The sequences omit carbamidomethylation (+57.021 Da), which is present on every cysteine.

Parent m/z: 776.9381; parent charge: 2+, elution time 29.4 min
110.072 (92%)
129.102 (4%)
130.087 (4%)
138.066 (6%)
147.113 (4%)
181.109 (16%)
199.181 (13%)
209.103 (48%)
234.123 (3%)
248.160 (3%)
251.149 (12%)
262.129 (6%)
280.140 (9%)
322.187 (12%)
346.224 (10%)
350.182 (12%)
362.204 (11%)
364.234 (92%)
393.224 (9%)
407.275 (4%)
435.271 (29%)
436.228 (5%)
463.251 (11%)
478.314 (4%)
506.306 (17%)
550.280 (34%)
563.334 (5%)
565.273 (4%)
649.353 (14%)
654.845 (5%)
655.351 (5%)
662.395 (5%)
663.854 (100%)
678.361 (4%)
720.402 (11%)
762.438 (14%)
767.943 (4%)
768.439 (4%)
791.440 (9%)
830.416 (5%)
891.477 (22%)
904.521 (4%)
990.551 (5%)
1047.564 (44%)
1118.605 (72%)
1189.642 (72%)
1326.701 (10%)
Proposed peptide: ILHAAGVELVSTGGTK, probability 0.99
Mods: none | Formula: C68H117N19O22 | Theoretical neutral mass: 1551.8621 Da | Cleavages seen: 14 of 15 | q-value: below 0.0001 | Protein: Bifunctional purine biosynthesis protein PurH (purH, Q9ABY4) | Protein positions: 35-50 | Precursor neutral mass: 1551.862 Da
Fragment matches:
110.072	imm(H)
129.102	y1-H2O+
130.087	y1-NH3+
147.113	y1+
181.109	int HA-CO
199.181	a2+
209.103	int HA
248.160	y2+
251.149	int LH
280.140	int HAA
322.187	int LHA
346.224	b3-H2O+
362.204	y4+
364.234	b3+
393.224	int LHAA
407.275	a4+
435.271	b4+
463.251	y5+
478.314	a5+
506.306	b5+
550.280	y6+
563.334	b6+
649.353	y7+
654.845	y14-H2O++
655.351	y14-H2O++ isotope
662.395	b7+
663.854	y14++
720.402	y15++
762.438	y8+
767.943	precursor-H2O++
768.439	precursor-H2O++ isotope
791.440	b8+
891.477	y9+
904.521	b9+
990.551	y10+
1047.564	y11+
1118.605	y12+
1189.642	y13+
1326.701	y14+

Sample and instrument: Organism(s): Caulobacter vibrioides. The sample: strain: NA1000 derivative; material: cells; extract: anti-FLAG co-immunoprecipitation after formaldehyde crosslinking. Proteins were subjected to digestion with trypsin. The mass spectrometer used was Q Exactive Plus, with HCD as the fragmentation method.